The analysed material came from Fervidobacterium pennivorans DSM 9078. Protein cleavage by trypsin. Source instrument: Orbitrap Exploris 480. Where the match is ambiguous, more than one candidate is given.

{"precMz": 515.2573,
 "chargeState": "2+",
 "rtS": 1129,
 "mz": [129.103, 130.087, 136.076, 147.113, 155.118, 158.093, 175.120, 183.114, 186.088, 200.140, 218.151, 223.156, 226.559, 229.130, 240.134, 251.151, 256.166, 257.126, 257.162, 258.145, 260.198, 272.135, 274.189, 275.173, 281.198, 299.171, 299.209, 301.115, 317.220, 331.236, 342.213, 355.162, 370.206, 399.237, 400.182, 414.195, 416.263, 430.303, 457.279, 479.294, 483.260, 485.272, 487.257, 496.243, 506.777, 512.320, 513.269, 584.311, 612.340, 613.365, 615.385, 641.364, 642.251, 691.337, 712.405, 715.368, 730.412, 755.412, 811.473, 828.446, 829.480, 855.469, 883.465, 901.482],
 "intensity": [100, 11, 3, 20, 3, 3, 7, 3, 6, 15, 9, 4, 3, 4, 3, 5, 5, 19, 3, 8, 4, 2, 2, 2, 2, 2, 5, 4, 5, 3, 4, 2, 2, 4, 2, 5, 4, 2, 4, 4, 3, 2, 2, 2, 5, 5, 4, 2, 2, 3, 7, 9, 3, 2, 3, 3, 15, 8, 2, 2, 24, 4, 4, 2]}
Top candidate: HLM[Oxidation]DELQK [probable, 90%]
Elemental formula: C43H72N12O15S
Share of listed intensity explained: 40%
Backbone bonds with an ion: 4 of 7
From protein: Signal recognition particle receptor FtsY (ftsY, H9UEZ5)
Protein's organism: Fervidobacterium pennivorans
Stretches of unproven order: H1-L2, M3-E5
Ion assignments: 129.103 y1-H2O, 130.087 y1-NH3, 147.113 y1, 223.156 a2, 251.151 b2, 257.162 y2-H2O, 258.145 y2-NH3, 275.173 y2, 483.260 precursor-CH4SO++, 642.251 b5, 691.337 b6-CH4SO, 828.446 y7-CH4SO
Probable second peptide in the scan: AKVDGQLVAK/2 at m/z 514.81, with 200.140 b2, 218.151 y2, 299.209 b3, 317.220 y3, 430.303 y4, 615.385 y6, 730.412 y7, 811.473 b8, 829.480 y8